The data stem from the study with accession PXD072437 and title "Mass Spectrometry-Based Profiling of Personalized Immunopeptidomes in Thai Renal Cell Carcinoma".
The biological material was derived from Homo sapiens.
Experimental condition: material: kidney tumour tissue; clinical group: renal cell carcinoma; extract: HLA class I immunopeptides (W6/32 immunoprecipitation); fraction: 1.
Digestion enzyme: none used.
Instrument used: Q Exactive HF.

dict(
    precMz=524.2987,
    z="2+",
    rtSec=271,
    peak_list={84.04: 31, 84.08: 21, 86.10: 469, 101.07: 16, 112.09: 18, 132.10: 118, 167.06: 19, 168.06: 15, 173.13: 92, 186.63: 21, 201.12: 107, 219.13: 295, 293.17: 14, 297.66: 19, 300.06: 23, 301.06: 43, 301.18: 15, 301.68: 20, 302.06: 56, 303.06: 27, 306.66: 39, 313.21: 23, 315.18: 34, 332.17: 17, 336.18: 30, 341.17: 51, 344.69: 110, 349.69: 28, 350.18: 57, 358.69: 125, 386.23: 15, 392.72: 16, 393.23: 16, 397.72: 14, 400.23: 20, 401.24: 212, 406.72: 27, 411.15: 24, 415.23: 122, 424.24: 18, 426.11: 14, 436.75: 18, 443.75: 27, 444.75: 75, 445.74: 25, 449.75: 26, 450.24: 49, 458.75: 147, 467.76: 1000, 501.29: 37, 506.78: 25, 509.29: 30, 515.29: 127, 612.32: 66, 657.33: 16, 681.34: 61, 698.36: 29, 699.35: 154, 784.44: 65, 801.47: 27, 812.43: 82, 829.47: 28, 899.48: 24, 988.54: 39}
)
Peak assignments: 84.04 immonium Q-NH3; 86.10 immonium L/I; 101.07 immonium Q; 112.09 immonium R-NH3; 132.10 y(1); 201.12 y(2)-H2O; 219.13 y(2); 306.66 b(5)-NH3²⁺; 313.21 b(2); 315.18 b(5)²⁺; 349.69 b(6)-H2O²⁺; 350.18 b(6)-NH3²⁺; 358.69 b(6)²⁺; 401.24 y(4)-H2O; 406.72 b(7)-NH3²⁺; 415.23 b(7)²⁺; 449.75 b(8)-H2O²⁺; 450.24 b(8)-NH3²⁺; 458.75 b(8)²⁺; 501.29 b(4); 515.29 p-H2O²⁺; 612.32 b(5)-NH3; 698.36 b(6)-H2O; 699.35 b(6)-NH3; 801.47 a(7); 812.43 b(7)-NH3; 829.47 b(7); 899.48 b(8)-NH3
Matches:
* RRSTQSLSL, secure
PTMs: none | Molecular formula: C42H78N16O15 | Monoisotopic mass: 1046.5833 Da | Error: -0.4 ppm | Explained intensity: 54% | Source protein: Uncharacterized protein C11orf96 (C11orf96, Q7Z7L8) | Protein positions: 91-99 | Observed mass: 1046.583 Da | Order taken from the database: S3-T4